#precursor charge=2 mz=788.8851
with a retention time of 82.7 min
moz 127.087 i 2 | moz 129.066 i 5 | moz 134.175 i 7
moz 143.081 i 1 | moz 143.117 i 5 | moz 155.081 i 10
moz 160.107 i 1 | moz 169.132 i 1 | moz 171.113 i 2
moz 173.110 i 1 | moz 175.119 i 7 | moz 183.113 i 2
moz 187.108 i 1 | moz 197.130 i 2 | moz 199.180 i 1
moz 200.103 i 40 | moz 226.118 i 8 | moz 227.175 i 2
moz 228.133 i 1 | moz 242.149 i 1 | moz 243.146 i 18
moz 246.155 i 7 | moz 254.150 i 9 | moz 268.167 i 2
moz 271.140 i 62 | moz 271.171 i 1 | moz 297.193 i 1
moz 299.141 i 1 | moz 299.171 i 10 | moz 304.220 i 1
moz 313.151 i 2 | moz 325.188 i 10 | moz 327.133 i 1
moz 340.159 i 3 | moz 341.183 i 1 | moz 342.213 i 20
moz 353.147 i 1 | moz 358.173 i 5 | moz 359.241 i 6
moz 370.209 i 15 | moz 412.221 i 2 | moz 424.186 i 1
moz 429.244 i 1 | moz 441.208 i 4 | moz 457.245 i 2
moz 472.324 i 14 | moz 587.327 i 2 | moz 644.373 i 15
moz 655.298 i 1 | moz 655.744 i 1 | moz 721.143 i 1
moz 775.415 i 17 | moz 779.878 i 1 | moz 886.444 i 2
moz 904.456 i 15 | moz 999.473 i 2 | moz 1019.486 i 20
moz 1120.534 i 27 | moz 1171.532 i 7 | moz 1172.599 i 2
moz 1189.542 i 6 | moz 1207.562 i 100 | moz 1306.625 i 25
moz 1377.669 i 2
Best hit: GAAAVSTDEMGDIIAR, confident, 99%
Share of listed intensity explained: 81%
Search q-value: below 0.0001
Source protein: 3-isopropylmalate dehydrogenase (leuB, Q8X9Z9)
Species: Escherichia coli
Observed mass: 1575.756 Da
Order taken from the database: G1-A2, G11-D12
Interpreted peaks: 175.119 y1, 246.155 y2, 359.241 y3, 472.324 y4, 644.373 y6, 775.415 y7, 904.456 y8, 1019.486 y9, 1120.534 y10, 1207.562 y11, 1306.625 y12, 1377.669 y13, 129.066 b2, 200.103 b3, 271.140 b4, 370.209 b5, 457.245 b6, 342.213 y3-NH3, 886.444 y8-H2O, 1189.542 y11-H2O, 655.298 b8-H2O, 243.146 a4, 429.244 a6, 779.878 prec-H2O++, 143.081 int AA, 143.117 int AV-CO, 171.113 int AV, 187.108 int VS, 199.180 int II-CO, 227.175 int II, 242.149 int AAV

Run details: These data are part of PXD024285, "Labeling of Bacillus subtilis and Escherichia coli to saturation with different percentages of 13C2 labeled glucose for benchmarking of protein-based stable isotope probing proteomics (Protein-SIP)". The study's record names Escherichia coli and Bacillus subtilis subsp. subtilis 6051-HGW. Protease for the digest: trypsin. Spectra were recorded on Q Exactive Plus using HCD fragmentation.